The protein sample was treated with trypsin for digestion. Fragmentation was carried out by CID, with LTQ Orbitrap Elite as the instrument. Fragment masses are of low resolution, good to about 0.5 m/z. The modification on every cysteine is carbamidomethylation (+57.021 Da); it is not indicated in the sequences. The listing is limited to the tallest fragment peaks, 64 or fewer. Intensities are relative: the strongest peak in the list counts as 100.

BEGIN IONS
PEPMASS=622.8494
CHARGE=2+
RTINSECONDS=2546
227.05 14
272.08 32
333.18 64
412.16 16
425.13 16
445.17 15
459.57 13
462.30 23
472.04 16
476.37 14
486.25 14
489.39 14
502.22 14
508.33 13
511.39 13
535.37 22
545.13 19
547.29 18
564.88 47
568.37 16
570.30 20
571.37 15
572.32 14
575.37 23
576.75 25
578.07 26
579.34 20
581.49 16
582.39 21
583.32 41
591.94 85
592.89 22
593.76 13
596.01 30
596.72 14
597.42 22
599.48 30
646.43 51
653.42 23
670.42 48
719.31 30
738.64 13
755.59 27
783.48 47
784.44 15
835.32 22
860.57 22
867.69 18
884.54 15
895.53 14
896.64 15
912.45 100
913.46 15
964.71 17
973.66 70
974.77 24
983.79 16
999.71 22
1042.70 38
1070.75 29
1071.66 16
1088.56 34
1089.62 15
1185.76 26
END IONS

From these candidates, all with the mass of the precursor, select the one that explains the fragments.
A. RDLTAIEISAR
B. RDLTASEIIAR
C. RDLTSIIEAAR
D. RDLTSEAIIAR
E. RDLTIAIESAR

RDLTIAIESAR, choice E.

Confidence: confident
Identified fragments:
912.45 b8
973.66 y9
333.18 y3
646.43 y6
670.42 b6
783.48 b7
1088.56 y10
272.08 b2
599.48 b5
974.77 y9 isotope
462.30 y4
653.42 b6-NH3
575.37 y5
999.71 b9
860.57 y8
582.39 b5-NH3
545.13 y10++
784.44 b7 isotope
1089.62 y10 isotope
884.54 a8
913.46 b8 isotope
486.25 b4
895.53 b8-NH3